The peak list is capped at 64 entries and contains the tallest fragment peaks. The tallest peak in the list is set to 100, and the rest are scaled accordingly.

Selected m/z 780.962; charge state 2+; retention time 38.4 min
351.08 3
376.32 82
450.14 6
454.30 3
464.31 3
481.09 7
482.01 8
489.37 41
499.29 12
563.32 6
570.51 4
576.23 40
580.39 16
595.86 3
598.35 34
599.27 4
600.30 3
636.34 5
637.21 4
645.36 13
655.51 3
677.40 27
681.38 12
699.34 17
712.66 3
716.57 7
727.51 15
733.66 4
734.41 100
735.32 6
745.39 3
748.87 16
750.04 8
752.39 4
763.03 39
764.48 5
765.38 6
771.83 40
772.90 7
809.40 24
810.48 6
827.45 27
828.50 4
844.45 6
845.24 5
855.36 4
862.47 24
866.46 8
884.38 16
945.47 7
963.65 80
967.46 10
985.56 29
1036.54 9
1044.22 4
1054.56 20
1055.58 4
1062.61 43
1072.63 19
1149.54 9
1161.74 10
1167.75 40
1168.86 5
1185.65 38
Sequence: GTIQVVTQGTSLK[TMT6plex]
Probability: 99%
Alternative assignments: none
Formula: C65[13C]4H122N17[15N]O22
Calculated mass: 1559.9086 Da
Share of listed intensity explained: 76%
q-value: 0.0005
Protein match: D-3-phosphoglycerate dehydrogenase (Phgdh, Q61753)
Protein positions: 352-364
Species: Mus musculus
Residues the ladder does not order: G1-I3
Assigned peaks: 376.32 is y1, 489.37 is y2, 499.29 is b5, 576.23 is y3, 580.39 is b6-18, 598.35 is b6, 599.27 is b6 M+1, 645.36 is y10^2+, 677.40 is y4, 681.38 is b7-18, 699.34 is b7, 734.41 is y5, 735.32 is y5 M+1, 771.83 is precursor-18^2+, 809.40 is b8-18, 827.45 is b8, 828.50 is b8 M+1, 844.45 is y6-18, 862.47 is y6, 866.46 is b9-18, 884.38 is b9, 945.47 is y7-18, 963.65 is y7, 967.46 is b10-18, 985.56 is b10, 1054.56 is b11-18, 1062.61 is y8, 1072.63 is b11, 1161.74 is y9, 1185.65 is b12

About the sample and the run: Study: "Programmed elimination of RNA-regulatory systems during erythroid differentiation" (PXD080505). Species listed for the study: Homo sapiens and Mus musculus. Sample conditions: material: sorted blood reticulocytes; method: TMT multiplexed, SPS-MS3 with FAIMS; fraction: BPRP fraction 03. The digesting enzyme was trypsin. Note that fragmentation was by CID. Fragment masses are of low resolution, good to about 0.5 m/z.